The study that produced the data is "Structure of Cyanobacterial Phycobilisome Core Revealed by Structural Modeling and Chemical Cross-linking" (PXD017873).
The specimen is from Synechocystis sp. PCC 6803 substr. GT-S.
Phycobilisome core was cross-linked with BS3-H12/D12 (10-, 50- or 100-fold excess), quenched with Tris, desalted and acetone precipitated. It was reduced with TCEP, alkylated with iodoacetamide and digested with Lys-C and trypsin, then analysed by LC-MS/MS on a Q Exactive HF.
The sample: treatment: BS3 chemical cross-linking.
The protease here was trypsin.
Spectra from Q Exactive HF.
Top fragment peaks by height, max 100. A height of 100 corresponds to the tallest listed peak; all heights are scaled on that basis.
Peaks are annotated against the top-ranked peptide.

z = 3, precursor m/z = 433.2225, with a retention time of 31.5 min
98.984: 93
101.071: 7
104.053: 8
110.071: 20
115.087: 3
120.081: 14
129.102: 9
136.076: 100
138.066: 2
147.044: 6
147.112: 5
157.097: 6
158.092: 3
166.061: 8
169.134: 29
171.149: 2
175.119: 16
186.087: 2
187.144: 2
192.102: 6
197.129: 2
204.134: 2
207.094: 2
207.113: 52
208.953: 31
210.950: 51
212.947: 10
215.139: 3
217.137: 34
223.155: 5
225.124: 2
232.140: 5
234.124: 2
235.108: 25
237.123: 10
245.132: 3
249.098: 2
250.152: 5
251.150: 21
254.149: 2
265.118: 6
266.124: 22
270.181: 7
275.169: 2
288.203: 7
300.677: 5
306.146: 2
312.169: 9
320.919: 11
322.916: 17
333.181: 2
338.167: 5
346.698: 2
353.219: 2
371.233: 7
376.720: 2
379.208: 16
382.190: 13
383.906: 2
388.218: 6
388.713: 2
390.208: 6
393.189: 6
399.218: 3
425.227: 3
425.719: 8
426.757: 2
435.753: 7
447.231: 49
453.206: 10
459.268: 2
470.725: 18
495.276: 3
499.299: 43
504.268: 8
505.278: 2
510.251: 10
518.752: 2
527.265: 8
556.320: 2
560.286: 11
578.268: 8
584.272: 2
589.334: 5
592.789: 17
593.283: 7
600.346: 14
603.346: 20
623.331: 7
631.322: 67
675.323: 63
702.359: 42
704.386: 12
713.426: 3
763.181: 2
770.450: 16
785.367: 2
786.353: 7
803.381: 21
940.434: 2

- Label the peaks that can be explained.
  101.071 -> immonium Q; 104.053 -> immonium M; 110.071 -> immonium H; 158.092 -> y1-NH3; 175.119 -> y1; 217.137 -> a2; 232.140 -> y2; 245.132 -> b2; 312.169 -> b5^2+; 338.167 -> y7^2+; 379.208 -> IHQ internal; 382.190 -> MIH internal; 390.208 -> y4; 393.189 -> y8-H2O^2+; 447.231 -> y5; 470.725 -> y9^2+; 495.276 -> b4; 510.251 -> MIHQ internal; 518.752 -> y10-NH3^2+; 527.265 -> y10^2+; 578.268 -> y6; 584.272 -> y11-NH3^2+; 592.789 -> y11^2+; 623.331 -> b5; 675.323 -> y7; 785.367 -> y8-H2O; 786.353 -> y8-NH3; 803.381 -> y8; 940.434 -> y9

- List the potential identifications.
  IMIHQPMGGTGR (firm, 99%)